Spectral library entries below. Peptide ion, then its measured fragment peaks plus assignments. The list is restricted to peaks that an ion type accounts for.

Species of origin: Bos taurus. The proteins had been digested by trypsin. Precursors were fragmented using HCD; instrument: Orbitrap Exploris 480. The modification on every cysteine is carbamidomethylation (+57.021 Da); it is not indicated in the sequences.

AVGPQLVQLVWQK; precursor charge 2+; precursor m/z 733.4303
127.086 ... 28.1 (internal GP-28);
129.102 ... 16.0 (y1-18);
130.086 ... 11.7 (y1-17);
143.118 ... 67.6 (a2);
147.113 ... 24.4 (y1);
155.081 ... 22.4 (internal GP);
159.092 ... 25.0 (W immonium);
171.113 ... 24.4 (b2);
198.123 ... 7.5 (internal PQ-28);
226.119 ... 44.6 (internal PQ);
228.134 ... 18.7 (b3);
242.150 ... 8.1 (internal QL);
257.161 ... 14.7 (y2-18);
258.145 ... 27.6 (y2-17);
275.171 ... 26.7 (y2);
283.140 ... 43.8 (internal GPQ);
315.145 ... 23.8 (internal WQ);
339.203 ... 18.1 (internal PQL);
341.218 ... 28.4 (internal QLV);
382.208 ... 6.7 (internal VGPQ);
396.224 ... 29.1 (internal GPQL);
436.216 ... 6.5 (b5-17);
438.270 ... 9.3 (internal PQLV);
440.287 ... 7.6 (internal VQLV);
444.224 ... 6.1 (y3-17);
454.302 ... 8.4 (internal LVQL);
461.250 ... 100.0 (y3);
527.297 ... 7.7 (internal QLVW);
538.336 ... 7.8 (a6);
560.319 ... 39.1 (y4);
566.329 ... 15.0 (b6);
611.352 ... 8.1 (y10-17(2+));
619.865 ... 24.0 (y10(2+));
665.399 ... 6.0 (b7);
673.404 ... 32.2 (y5);
679.414 ... 10.7 (internal PQLVQL);
784.437 ... 27.8 (y6-17);
801.462 ... 61.9 (y6);
900.529 ... 91.9 (y7);
1013.614 ... 69.1 (y8);
1124.646 ... 14.8 (y9-17);
1141.673 ... 22.7 (y9);
1238.723 ... 10.8 (y10);
1295.746 ... 25.5 (y11)
Certainty: confident

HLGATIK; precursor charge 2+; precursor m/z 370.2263
110.071 ... 100.0 (H immonium);
129.102 ... 61.5 (y1-18);
130.086 ... 43.0 (y1-17);
147.113 ... 63.1 (y1);
223.155 ... 29.6 (a2);
242.186 ... 5.3 (y2-18);
243.170 ... 1.9 (y2-17);
251.150 ... 34.6 (b2);
260.197 ... 34.8 (y2);
290.161 ... 2.4 (b3-18);
308.171 ... 4.5 (b3);
351.213 ... 6.7 (a4);
379.208 ... 14.0 (b4);
462.245 ... 2.3 (b5-18);
480.256 ... 3.6 (b5)
Certainty: probable